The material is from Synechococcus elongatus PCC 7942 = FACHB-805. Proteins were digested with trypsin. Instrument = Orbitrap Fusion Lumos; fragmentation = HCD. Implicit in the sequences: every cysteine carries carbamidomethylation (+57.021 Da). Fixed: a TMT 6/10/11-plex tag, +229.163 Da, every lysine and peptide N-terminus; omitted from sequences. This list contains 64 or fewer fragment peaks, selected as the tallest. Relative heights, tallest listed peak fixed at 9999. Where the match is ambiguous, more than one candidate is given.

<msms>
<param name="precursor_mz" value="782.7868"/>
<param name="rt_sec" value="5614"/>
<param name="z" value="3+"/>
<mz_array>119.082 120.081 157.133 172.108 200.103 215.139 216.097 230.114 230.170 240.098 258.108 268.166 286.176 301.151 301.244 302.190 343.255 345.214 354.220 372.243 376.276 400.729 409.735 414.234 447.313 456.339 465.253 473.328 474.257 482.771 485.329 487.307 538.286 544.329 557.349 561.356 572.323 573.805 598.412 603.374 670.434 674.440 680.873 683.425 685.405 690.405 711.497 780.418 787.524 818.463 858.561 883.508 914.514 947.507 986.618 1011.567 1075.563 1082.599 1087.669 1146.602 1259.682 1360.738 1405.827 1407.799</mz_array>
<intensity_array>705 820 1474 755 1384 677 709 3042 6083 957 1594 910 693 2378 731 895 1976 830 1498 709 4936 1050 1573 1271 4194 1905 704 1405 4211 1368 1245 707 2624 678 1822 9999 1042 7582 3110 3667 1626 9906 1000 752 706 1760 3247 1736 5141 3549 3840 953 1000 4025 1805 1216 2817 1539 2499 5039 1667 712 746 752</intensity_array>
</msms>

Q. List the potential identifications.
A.
* LLM[Oxidation]SQEQAITQAILNAK, probability 99%

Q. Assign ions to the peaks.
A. 376.28 = y1 +K, 447.31 = y2 +A, 561.36 = y3 +N, 674.44 = y4 +L, 787.52 = y5 +I, 858.56 = y6 +A, 986.62 = y7 +Q, 1087.67 = y8 +T, 343.26 = b1 +L, 456.34 = b2 +L, 603.37 = b3 +M[Oxidation], 690.41 = b4 +S, 818.46 = b5 +Q, 947.51 = b6 +E, 1075.56 = b7 +Q, 1146.60 = b8 +A, 1259.68 = b9 +I, 1360.74 = b10 +T, 883.51 = b6-CH4SO, 1011.57 = b7-CH4SO, 1082.60 = b8-CH4SO, 172.11 = QA-CO internal, 200.10 = QA internal, 215.14 = IT internal, 216.10 = SQ internal, 230.11 = TQ internal, 240.10 = QE-H2O internal, 258.11 = QE internal, 268.17 = AIT-H2O internal, 286.18 = AIT internal, 301.15 = TQA internal, 414.23 = QAIT internal, 230.17 = whole tag

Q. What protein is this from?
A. HNH nuclease domain-containing protein (Synpcc7942_2307, Q31KT2), residues 212 to 228.

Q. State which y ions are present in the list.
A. y1, y2, y3, y4, y5, y6, y7 and y8.

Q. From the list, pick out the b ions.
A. b1, b2, b3, b4, b5, b6, b7, b8, b9 and b10.